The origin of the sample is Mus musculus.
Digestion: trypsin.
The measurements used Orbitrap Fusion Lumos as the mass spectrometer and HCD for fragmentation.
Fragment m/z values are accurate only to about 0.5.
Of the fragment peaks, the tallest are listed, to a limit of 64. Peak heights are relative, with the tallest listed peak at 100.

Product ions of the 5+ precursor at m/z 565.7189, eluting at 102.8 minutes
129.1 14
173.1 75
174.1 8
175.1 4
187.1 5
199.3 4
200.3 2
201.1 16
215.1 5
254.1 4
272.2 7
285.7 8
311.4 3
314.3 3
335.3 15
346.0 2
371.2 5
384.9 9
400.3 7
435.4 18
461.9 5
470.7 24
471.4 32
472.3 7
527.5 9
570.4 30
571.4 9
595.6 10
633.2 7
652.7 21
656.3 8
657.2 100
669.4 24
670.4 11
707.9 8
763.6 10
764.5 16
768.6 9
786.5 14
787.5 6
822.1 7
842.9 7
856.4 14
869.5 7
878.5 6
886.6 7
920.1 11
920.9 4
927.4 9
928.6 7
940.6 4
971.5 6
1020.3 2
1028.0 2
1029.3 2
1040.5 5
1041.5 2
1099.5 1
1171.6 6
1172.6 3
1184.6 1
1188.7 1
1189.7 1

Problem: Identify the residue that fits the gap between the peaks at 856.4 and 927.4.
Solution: Here the gap is 71.0, a match for alanine (A) with its residue mass of 71.0.

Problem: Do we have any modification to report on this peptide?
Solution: Nope.

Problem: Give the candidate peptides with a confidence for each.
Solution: SILRVDGDALMKDVEEIATVVVAKPR
Estimated confidence: 99%

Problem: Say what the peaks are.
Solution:
173.1	a2
201.1	b2
254.1	y2-H2O
272.2	y2
314.3	b3
335.3	y6++
371.2	b7++
384.9	y7++
400.3	y3
435.4	y8++
471.4	y4
472.3	y4 13C
527.5	y10++
570.4	y5
571.4	y5 13C
595.6	y16+++
652.7	b18+++
657.2	y18+++
669.4	y6
670.4	y6 13C
707.9	b13++
763.6	y14++
768.6	y7
822.1	b15++
856.4	b8
869.5	y8
886.6	b16++
927.4	b9
940.6	y9
1040.5	b10
1041.5	b10 13C
1171.6	b11
1172.6	b11 13C

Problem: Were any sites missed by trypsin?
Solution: 2, C-terminal to R4 and K12.